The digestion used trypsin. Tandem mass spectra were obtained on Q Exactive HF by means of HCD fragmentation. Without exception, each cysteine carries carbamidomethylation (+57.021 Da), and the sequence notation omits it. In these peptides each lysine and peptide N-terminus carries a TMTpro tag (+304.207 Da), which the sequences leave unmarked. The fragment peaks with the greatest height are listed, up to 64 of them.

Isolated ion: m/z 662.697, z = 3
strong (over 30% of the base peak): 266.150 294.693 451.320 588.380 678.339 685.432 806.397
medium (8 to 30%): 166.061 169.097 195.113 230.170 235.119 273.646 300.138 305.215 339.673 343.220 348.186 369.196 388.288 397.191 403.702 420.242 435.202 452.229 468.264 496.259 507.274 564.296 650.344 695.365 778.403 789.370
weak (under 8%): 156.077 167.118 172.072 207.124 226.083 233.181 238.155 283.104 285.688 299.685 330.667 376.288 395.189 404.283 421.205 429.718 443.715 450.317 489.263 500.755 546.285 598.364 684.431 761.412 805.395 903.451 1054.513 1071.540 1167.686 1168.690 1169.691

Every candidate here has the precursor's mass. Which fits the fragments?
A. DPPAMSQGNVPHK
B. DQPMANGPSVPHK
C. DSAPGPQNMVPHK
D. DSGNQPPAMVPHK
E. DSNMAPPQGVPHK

Answer: D (DSGNQPPAMVPHK).

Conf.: confident
Explained peaks: 806.397 [b5], 451.320 [y1], 685.432 [y3], 266.150 [PPA internal], 294.693 [y2^2], 678.339 [b4], 588.380 [y2], 397.191 [PPAM internal], 564.296 [b3], 420.242 [b1], 235.119 [PH internal], 778.403 [a5], 305.215 [tag ion], 507.274 [b2], 343.220 [y3^2], 195.113 [PP internal], 496.259 [PPAMV internal], 789.370 [b5-NH3], 650.344 [a4], 169.097 [PA internal], 300.138 [PAM internal], 207.124 [PH-CO internal], 489.263 [b2-H2O], 1071.540 [b8], 172.072 [GN internal], 546.285 [b3-H2O], 167.118 [PP-CO internal], 903.451 [b6], 1054.513 [b8-NH3]